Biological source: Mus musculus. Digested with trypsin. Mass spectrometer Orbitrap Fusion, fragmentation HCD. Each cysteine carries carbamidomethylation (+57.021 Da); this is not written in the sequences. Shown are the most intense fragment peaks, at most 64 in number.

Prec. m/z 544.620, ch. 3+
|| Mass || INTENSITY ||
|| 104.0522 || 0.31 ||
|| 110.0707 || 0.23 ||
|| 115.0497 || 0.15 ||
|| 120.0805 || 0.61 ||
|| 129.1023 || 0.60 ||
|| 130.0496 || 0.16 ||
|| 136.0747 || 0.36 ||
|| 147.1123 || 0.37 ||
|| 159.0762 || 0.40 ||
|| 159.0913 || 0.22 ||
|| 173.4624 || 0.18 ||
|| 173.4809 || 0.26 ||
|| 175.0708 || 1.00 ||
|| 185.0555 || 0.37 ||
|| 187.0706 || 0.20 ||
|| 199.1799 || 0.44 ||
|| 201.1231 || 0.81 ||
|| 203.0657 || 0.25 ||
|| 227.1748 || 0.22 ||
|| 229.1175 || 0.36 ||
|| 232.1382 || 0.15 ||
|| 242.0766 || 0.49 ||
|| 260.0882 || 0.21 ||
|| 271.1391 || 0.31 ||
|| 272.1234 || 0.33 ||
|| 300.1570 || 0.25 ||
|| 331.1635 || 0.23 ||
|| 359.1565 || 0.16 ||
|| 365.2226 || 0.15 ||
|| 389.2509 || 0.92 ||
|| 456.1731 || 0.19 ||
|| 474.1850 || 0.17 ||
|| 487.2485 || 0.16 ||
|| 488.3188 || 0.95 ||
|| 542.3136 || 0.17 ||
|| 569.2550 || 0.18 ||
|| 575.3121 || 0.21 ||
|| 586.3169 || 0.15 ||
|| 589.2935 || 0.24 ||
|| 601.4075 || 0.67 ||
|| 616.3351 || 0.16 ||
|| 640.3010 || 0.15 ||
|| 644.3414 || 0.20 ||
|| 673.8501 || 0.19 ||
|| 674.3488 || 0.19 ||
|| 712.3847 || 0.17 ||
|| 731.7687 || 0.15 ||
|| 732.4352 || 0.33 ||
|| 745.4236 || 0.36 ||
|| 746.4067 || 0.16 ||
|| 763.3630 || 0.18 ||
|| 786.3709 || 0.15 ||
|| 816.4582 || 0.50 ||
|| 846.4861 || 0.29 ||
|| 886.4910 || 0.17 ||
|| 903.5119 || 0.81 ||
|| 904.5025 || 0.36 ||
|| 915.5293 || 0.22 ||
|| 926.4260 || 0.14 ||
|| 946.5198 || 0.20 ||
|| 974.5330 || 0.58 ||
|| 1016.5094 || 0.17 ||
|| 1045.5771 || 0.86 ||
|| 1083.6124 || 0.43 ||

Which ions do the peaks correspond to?
y1 at 147.1123, y2 at 389.2509, y3 at 488.3188, y4 at 601.4075, y5 at 732.4352, y6 at 846.4861, y7 at 903.5119, y8 at 974.5330, y9 at 1045.5771, b2 at 203.0657, b3 at 260.0882, b4 at 359.1565, b5 at 474.1850, b9 at 786.3709, y1-H2O at 129.1023, y7-NH3 at 886.4910, b2-H2O at 185.0555, b3-H2O at 242.0766, b5-H2O at 456.1731, b6-H2O at 569.2550, b7-H2O at 640.3010, a2 at 175.0708, a4 at 331.1635, internal DI-CO at 201.1231, internal DI at 229.1175, internal GVD at 272.1234, internal DIA at 300.1570, immonium M at 104.0522

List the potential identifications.
DSGVDIAAGNMLVK[GG]K
Assignment confidence: high